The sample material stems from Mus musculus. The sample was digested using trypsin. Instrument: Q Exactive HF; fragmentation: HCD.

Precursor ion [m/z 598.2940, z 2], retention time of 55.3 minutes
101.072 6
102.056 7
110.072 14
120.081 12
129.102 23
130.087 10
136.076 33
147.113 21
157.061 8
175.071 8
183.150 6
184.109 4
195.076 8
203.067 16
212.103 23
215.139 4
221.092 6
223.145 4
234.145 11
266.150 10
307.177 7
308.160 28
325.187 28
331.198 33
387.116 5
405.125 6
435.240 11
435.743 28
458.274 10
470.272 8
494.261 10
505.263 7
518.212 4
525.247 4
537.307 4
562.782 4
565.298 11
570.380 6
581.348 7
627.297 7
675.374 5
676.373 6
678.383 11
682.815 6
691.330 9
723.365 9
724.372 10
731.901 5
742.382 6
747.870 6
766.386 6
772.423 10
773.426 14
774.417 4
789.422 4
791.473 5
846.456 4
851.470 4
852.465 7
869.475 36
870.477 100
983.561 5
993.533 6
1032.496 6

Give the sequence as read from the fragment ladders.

A neutral mass of 1194.573 Da follows from the precursor at m/z 598.2940 with charge 2+.

y series, reading in from the C-terminus, initial value water plus a proton (19.018):
y1 147.113: +128.095 = K
y2 234.145: +87.032 = S
y3 331.198: +97.053 = P
y4 494.261: +163.063 = Y
y5 565.298: +71.037 = A
y6 678.383: +113.085 = L/I
y7 791.473: +113.090 = L/I
y9 993.533: +202.060 = a gap, perhaps A + M, or C + V, or D + S
Remainder from the last y ion to MH+: 202.05 = a gap, perhaps D + S

b ions read from the N-terminal end; the starting point is a proton (1.007):
b2 203.067: +202.060 = a gap, perhaps A + M, or C + V, or D + S
b4 405.125: +202.058 = a gap, perhaps A + M, or C + V, or D + S
b5 518.212: +113.087 = L/I

Putting the steps together: <202.060><202.058>LLAYPSK. This is not a full sequence. Each L may be isoleucine.

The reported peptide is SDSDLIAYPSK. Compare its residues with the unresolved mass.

202.060 Da is SD, whose residues add up to 202.059.
202.058 Da is SD, whose residues add up to 202.059.
Total: 1194.577 Da calculated, 1194.573 Da from the precursor.

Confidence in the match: highly likely
Interpreted peaks:
mz,ion
147.11,y1
234.15,y2
331.20,y3
494.26,y4
565.30,y5
678.38,y6
791.47,y7
993.53,y9
203.07,b2
405.13,b4
518.21,b5
129.10,y1-H2O
130.09,y1-NH3
387.12,b4-H2O
175.07,a2
136.08,immonium Y